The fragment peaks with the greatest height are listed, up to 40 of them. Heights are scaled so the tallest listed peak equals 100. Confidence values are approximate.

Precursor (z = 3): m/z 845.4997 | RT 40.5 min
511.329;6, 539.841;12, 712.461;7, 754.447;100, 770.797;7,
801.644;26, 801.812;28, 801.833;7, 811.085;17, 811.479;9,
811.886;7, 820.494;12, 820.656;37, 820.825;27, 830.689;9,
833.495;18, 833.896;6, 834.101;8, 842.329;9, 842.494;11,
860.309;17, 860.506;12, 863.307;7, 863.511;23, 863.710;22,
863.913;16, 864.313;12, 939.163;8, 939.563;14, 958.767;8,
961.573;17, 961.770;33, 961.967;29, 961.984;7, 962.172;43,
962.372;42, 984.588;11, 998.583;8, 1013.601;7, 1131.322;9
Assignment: LRRNVGFQVRLESKPPARGGALL, probability 0.60 or another sequence or form, probability 0.40
Peak annotations:
| m/z | ion |
|---|---|
| 754.447 | y(8)+ |
| 833.495 | b(14)-H2O++ |
| 842.494 | b(14)++ |
| 939.563 | b(16)++ |

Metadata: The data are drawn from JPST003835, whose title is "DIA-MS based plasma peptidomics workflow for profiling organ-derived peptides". Organism: Mus musculus. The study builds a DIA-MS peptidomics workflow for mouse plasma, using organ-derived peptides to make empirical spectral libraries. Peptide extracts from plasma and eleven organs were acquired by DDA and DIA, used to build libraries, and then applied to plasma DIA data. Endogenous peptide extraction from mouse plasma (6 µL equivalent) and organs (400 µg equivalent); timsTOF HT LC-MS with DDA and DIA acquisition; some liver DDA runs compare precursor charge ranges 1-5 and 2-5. Conditions of this sample: material: liver; extract: endogenous peptide extract. Sample preparation did not include digestion with a protease. Instrument used: timsTOF HT.